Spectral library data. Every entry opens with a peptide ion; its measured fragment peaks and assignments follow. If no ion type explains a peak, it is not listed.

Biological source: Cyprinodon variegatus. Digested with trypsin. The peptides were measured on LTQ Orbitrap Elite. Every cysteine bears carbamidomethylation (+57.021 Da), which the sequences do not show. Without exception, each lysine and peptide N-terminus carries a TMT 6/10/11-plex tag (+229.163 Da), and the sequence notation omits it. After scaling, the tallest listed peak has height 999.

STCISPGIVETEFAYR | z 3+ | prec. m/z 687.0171
102.055 (rel. int. 61) = imm. E;
120.081 (rel. int. 219) = imm. F;
133.043 (rel. int. 65) = imm. C(cam);
136.076 (rel. int. 111) = imm. Y;
155.081 (rel. int. 313) = internal-PG;
175.119 (rel. int. 245) = y1;
185.092 (rel. int. 171) = internal-SP;
201.123 (rel. int. 73) = internal-IS;
213.087 (rel. int. 60) = internal-ET-H2O;
229.118 (rel. int. 75) = internal-VE;
230.170 (rel. int. 397) = cleaved tag;
231.098 (rel. int. 122) = internal-ET;
242.114 (rel. int. 90) = internal-SPG;
268.166 (rel. int. 136) = internal-PGI;
317.202 (rel. int. 119) = b1;
321.155 (rel. int. 143) = y2-NH3;
390.256 (rel. int. 86) = a2;
409.218 (rel. int. 82) = y3;
418.249 (rel. int. 277) = b2;
550.285 (rel. int. 264) = a3;
556.288 (rel. int. 167) = y4;
578.281 (rel. int. 999) = b3;
663.371 (rel. int. 259) = a4;
685.329 (rel. int. 90) = y5;
691.364 (rel. int. 380) = b4;
750.399 (rel. int. 94) = a5;
760.384 (rel. int. 100) = b5-H2O;
778.396 (rel. int. 498) = b5;
786.379 (rel. int. 248) = y6;
897.406 (rel. int. 164) = y7-H2O;
915.422 (rel. int. 286) = y7;
932.470 (rel. int. 397) = b7;
1014.491 (rel. int. 326) = y8;
1017.559 (rel. int. 68) = a8;
1045.548 (rel. int. 61) = b8;
1184.589 (rel. int. 93) = y10
Match confidence: 99%

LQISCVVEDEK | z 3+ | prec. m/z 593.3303
102.055 (rel. int. 55) = imm. E;
133.043 (rel. int. 225) = imm. C(cam);
201.123 (rel. int. 68) = internal-IS;
229.119 (rel. int. 56) = internal-VE;
230.170 (rel. int. 437) = cleaved tag;
315.259 (rel. int. 83) = a1;
343.254 (rel. int. 191) = b1;
376.276 (rel. int. 349) = y1;
443.317 (rel. int. 62) = a2;
471.313 (rel. int. 999) = b2;
487.306 (rel. int. 64) = y2-H2O;
505.318 (rel. int. 265) = y2;
556.398 (rel. int. 115) = a3;
584.397 (rel. int. 280) = b3;
620.343 (rel. int. 328) = y3;
643.432 (rel. int. 71) = a4;
653.415 (rel. int. 174) = b4-H2O;
671.426 (rel. int. 374) = b4;
731.374 (rel. int. 156) = y4-H2O;
749.389 (rel. int. 556) = y4;
803.464 (rel. int. 414) = a5;
813.445 (rel. int. 95) = b5-H2O;
831.458 (rel. int. 596) = b5;
848.459 (rel. int. 227) = y5;
902.531 (rel. int. 65) = a6;
930.521 (rel. int. 168) = b6
Match confidence: 99%

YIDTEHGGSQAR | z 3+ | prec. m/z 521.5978
101.070 (rel. int. 24) = imm. Q;
102.055 (rel. int. 101) = imm. E;
110.072 (rel. int. 915) = imm. H;
112.087 (rel. int. 26) = imm. R-NH3;
136.076 (rel. int. 60) = imm. Y;
158.092 (rel. int. 51) = y1-NH3;
167.093 (rel. int. 24) = internal-HG-CO;
175.119 (rel. int. 121) = y1;
195.088 (rel. int. 77) = internal-HG;
216.098 (rel. int. 32) = internal-SQ;
229.130 (rel. int. 56) = y2-NH3;
230.171 (rel. int. 323) = cleaved tag;
246.156 (rel. int. 22) = y2;
249.099 (rel. int. 32) = internal-EH-H2O;
267.109 (rel. int. 25) = internal-EH;
330.140 (rel. int. 23) = internal-GGSQ;
365.239 (rel. int. 135) = a1;
393.234 (rel. int. 290) = b1;
444.220 (rel. int. 27) = y4-NH3;
461.245 (rel. int. 39) = y4;
478.325 (rel. int. 60) = a2;
506.318 (rel. int. 193) = b2;
518.269 (rel. int. 183) = y5;
558.262 (rel. int. 44) = y6-NH3;
575.290 (rel. int. 999) = y6;
621.345 (rel. int. 766) = b3;
694.398 (rel. int. 99) = a4;
695.318 (rel. int. 43) = y7-NH3;
704.381 (rel. int. 99) = b4-H2O;
712.348 (rel. int. 498) = y7;
722.392 (rel. int. 209) = b4;
823.438 (rel. int. 139) = a5;
841.388 (rel. int. 46) = y8;
851.435 (rel. int. 187) = b5
Match confidence: 99%